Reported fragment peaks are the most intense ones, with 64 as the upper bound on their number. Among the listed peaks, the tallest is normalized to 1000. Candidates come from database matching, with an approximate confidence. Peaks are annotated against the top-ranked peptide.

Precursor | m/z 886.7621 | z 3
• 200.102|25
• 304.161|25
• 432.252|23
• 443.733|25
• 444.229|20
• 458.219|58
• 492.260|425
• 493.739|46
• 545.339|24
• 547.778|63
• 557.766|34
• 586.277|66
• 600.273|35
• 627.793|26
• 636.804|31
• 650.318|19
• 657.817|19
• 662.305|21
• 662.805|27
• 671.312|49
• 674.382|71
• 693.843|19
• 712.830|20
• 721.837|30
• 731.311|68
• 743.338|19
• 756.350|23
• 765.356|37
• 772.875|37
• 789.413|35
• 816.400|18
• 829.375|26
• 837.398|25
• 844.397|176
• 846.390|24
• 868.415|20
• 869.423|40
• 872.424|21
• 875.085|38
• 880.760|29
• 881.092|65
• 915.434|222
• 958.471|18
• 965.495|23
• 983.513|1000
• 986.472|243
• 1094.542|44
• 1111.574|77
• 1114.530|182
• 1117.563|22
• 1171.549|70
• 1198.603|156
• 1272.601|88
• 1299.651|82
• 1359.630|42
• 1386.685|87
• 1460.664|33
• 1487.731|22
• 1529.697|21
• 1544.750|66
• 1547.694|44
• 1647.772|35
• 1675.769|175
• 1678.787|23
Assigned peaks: y2 at 304.161 | y3 at 432.252 | y4 at 545.339 | y5 at 674.382 | y6 at 789.413 | y7^2 at 443.733 | y8 at 983.513 | y8^2 at 492.260 | y9 at 1111.574 | y10 at 1198.603 | y11 at 1299.651 | y12 at 1386.685 | y12^2 at 693.843 | y13 at 1487.731 | y14 at 1544.750 | y14^2 at 772.875 | y16^2 at 872.424 | b5 at 600.273 | b6 at 731.311 | b7 at 844.397 | b8 at 915.434 | b8^2 at 458.219 | b9 at 986.472 | b9^2 at 493.739 | b10 at 1114.530 | b10^2 at 557.766 | b11 at 1171.549 | b11^2 at 586.277 | b12 at 1272.601 | b12^2 at 636.804 | b13 at 1359.630 | b14 at 1460.664 | b15 at 1547.694 | b16 at 1675.769 | y8-H2O at 965.495 | y9-NH3^2 at 547.778 | b12-H2O^2 at 627.793 | b13-H2O^2 at 671.312 | b14-H2O^2 at 721.837 | b15-H2O at 1529.697 | b15-H2O^2 at 765.356 | b16-H2O^2 at 829.375 | a7 at 816.400 | a9 at 958.471 | a16 at 1647.772 | precursor-H2O^3 at 880.760 | precursor-NH3^3 at 881.092 | internal AQ at 200.102
Sequences that fit:
* NAREEMLAAQGTSTSQPPDELKER, probability 99%
Modified residues: none
Explained intensity: 91%
Backbone bonds with an ion: 18 of 23
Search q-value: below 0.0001
Observed mass: 2657.264 Da

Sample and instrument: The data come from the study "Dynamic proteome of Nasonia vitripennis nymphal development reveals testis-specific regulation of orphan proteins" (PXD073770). Organism of origin: Nasonia vitripennis. The proteins underwent trypsin digestion. Which instrument? Q Exactive HF.